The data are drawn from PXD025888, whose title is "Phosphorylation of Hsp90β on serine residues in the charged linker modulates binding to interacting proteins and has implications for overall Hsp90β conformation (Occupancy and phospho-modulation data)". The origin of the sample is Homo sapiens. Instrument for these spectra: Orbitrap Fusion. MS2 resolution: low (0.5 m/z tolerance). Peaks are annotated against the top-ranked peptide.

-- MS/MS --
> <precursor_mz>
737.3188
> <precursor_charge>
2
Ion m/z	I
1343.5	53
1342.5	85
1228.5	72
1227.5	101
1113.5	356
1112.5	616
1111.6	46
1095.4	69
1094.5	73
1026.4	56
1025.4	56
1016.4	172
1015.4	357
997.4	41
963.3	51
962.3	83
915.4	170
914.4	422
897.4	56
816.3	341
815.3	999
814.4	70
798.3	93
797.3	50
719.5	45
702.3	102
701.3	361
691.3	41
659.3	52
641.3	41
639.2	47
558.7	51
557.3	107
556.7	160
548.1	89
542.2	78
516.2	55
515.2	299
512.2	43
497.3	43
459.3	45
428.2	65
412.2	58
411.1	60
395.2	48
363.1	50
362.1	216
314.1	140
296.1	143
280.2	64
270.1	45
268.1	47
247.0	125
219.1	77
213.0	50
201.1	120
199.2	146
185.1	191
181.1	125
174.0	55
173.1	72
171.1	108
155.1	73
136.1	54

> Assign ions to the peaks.
y1 185.1; y2 314.1; y3 428.2; y4 515.2; y5 701.3; y6 815.3; y7 914.4; y8 1015.4; y9 1112.5; y9 2+ 556.7; y10 1227.5; y11 1342.5; b2 247.0; b3 362.1; b6 659.3; y2-H2O 296.1; y3-NH3 411.1; y4-H2O 497.3; y6-H2O 797.3; y6-NH3 798.3; y7-NH3 897.4; y8-H2O 997.4; y9-H2O 1094.5; b5-H2O 542.2; b6-H2O 641.3; a2 219.1; b3 13C 363.1; y4 13C 516.2; y5 13C 702.3; y6 13C 816.3; y7 13C 915.4; y8 13C 1016.4; y9 13C 1113.5; y10 13C 1228.5; y11 13C 1343.5

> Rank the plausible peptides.
MDDPTVNWSNER(+10) (prob. 99%)

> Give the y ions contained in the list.
y1, y2, y3, y4, y5, y6, y7, y8, y9, y10 and y11.

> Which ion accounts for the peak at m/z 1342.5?
The annotation at m/z 1342.5 is y11, which stands for the last 11 residues (DDPTVNWSNER), charge 1+.

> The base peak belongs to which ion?
The peak at m/z 815.3 is y6: the last 6 residues (NWSNER), charge 1+.